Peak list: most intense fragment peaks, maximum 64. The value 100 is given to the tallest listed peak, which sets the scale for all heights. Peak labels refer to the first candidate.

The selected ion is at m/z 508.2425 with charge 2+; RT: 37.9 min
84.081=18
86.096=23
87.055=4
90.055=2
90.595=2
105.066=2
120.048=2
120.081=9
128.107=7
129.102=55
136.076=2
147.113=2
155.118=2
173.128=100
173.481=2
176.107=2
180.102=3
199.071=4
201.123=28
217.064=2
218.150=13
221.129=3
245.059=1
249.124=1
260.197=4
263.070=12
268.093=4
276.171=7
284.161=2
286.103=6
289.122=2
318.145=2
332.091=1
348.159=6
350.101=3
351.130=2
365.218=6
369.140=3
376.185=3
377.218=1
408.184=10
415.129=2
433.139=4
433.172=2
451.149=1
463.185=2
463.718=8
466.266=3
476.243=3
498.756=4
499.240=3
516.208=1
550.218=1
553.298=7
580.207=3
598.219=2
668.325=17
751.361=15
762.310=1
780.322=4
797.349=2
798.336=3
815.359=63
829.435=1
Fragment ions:
y1 +A 90.055
y2 +K 218.150
y3 +F 365.218
y4 +T 466.266
y5 +S 553.298
y6 +D 668.325
y7 +M(+15.99) 815.359
y7(2+) 408.184
b2 +SI 201.123
b3 +M(+15.99) 348.159
b4 +D 463.185
b5 +S 550.218
b7 +TF 798.336
b8(2+) +K 463.718
y7-64 751.361
y7-18 797.349
y7-64(2+) 376.185
b3-64 284.161
b7-18 780.322
a2 173.128
p-64(2+) 476.243
p-18(2+) 499.240
TF-28 internal 221.129
TF internal 249.124
M(+15.99)D internal 263.070
FK internal 276.171
M(+15.99)DS-18 internal 332.091
M(+15.99)DS internal 350.101
TFK internal 377.218
M(+15.99)DST internal 451.149
Imm-K-17 84.081
Imm-L/I 86.096
Imm-F 120.081
Proposed sequence: SIM(+15.99)DSTFKA
Confidence: 99%
PTMs: oxidation on M3
Molecular formula: C43H70N10O16S
Monoisotopic mass: 1014.4692 Da
Intensity explained: 74%
Backbone bonds with an ion: 7 of 8
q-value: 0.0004
Protein's organism: Homo sapiens
Observed mass: 1014.470 Da

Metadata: Material from Homo sapiens was analysed. Sample details: run type: fraction series; strain: SK-N-MC expressing HLA-A*02:01; material: cells; health: Ewing sarcoma; treatment: interferon gamma; dose: 100 IU/mL; time: 24 h; extract: HLA class I peptides (bb7.2 immunoprecipitation); fraction: 8. Note that the peptides were measured with no protease digestion. Instrument: Orbitrap Fusion (fragmentation by HCD).